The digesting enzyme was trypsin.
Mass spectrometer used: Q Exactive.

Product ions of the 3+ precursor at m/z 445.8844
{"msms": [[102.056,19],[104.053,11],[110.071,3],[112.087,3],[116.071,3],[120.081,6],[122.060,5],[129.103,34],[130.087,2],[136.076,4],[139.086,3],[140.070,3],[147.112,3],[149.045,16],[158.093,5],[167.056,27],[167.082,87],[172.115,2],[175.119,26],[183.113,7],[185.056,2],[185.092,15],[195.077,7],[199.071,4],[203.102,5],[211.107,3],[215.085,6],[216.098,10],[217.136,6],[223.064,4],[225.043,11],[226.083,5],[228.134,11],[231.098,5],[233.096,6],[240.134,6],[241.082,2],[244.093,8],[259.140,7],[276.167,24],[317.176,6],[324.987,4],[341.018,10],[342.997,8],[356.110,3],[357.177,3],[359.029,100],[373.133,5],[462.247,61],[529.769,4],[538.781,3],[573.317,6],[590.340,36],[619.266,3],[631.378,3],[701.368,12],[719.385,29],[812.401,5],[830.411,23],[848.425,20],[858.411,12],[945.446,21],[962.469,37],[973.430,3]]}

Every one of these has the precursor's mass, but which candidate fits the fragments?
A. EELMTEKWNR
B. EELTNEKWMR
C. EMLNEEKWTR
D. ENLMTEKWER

C, which is EMLNEEKWTR. Totals of matched b and y ions: 1 for A, 1 for B, 7 for C and 4 for D.

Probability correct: 99%
Peak annotations:
102.056  a1
104.053  imm M
112.087  imm R-NH3
158.093  y1-NH3
175.119  y1
216.098  NE-CO internal
226.083  NE-H2O internal
228.134  LN internal
233.096  a2
244.093  NE internal
259.140  y2-NH3
276.167  y2
357.177  LNE internal
373.133  NEE internal
462.247  y3
529.769  y8-NH3 2+
573.317  y4-NH3
590.340  y4
701.368  y5-H2O
719.385  y5
830.411  y6-H2O
848.425  y6
945.446  y7-NH3
962.469  y7